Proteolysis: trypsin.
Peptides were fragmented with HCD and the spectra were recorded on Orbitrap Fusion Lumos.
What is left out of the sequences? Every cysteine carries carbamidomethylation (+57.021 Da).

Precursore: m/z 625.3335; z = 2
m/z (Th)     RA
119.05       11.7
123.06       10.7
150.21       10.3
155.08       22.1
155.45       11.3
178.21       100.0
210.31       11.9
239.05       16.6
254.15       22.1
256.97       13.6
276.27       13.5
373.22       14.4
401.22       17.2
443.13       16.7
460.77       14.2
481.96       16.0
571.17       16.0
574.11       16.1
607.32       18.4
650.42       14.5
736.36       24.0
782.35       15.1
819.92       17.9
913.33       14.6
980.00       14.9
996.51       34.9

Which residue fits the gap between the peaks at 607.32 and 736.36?
The gap is 129.04, which matches glutamate (E), residue mass 129.04.

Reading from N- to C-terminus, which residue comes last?
Arginine (R)

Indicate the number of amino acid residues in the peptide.
The peptide has 11 residues.

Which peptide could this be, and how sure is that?
PGVFIEFVADR
Confidence in the match: 99%
Other candidates: n/a

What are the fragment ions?
y5 = 607.32; y6 = 736.36; y8 = 996.51; b2 = 155.08; b3 = 254.15; b4 = 401.22; a4 = 373.22

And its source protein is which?
Probable M18 family aminopeptidase 2 (apeB, I7FLC6), residues 179 to 189.

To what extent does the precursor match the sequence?
The error is +1.7 ppm relative to the theoretical m/z of 625.3324.

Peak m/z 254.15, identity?
mz=254.15; ion=b3; description=the first 3 residues (PGV), charge 1+

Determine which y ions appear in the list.
y5, y6 and y8.